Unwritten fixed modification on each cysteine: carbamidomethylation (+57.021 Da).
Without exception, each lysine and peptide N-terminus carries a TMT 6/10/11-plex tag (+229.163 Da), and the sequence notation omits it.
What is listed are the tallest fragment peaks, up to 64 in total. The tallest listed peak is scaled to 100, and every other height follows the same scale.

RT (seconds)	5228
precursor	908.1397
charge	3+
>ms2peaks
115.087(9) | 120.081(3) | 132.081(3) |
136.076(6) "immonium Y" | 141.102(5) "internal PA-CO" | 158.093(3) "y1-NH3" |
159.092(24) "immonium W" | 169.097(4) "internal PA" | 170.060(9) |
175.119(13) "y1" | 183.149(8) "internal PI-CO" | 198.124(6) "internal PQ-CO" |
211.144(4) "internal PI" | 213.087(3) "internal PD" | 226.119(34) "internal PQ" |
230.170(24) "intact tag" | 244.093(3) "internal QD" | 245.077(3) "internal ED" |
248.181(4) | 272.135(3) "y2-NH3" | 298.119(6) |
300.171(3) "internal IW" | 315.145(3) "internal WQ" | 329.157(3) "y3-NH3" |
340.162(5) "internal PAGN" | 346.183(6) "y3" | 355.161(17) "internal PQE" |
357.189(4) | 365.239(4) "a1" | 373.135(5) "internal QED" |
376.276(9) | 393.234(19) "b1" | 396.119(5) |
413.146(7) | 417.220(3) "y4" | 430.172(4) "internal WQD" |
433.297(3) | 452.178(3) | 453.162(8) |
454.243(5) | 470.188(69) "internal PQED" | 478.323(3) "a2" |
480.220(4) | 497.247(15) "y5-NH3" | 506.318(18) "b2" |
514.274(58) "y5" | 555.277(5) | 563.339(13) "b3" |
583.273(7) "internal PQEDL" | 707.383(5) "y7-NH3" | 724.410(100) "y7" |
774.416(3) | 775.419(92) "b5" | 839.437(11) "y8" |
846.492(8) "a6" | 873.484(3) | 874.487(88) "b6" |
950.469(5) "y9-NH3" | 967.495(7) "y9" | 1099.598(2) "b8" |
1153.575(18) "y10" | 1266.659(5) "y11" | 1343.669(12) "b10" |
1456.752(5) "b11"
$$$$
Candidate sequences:
1. YIGPDVPQEDLIWQDPIPAGNR	0.99
Mods: only the fixed ones
Share of listed intensity explained: 89%
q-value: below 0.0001
Protein match: Catalase-peroxidase (katG, Q31MN3)
Location: 420-441
Organism: Synechococcus elongatus
Precursor neutral mass: 2721.397 Da
Residues the ladder does not order: P4-D5, P7-Q8, E9-D10, P16-I17, G20-N21

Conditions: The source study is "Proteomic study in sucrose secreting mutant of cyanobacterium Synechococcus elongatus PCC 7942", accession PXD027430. Organism of origin: Synechococcus elongatus PCC 7942 = FACHB-805. Proteomic analysis of a Synechococcus elongatus PCC 7942 strain engineered for inducible sucrose secretion, to see how sucrose export changes the proteome. Samples were TMT-labelled and pooled, so the single run holds several conditions mixed together. Conditions of this sample: strain: PCC 7942. The sample was digested using trypsin. Data were collected on Q Exactive HF.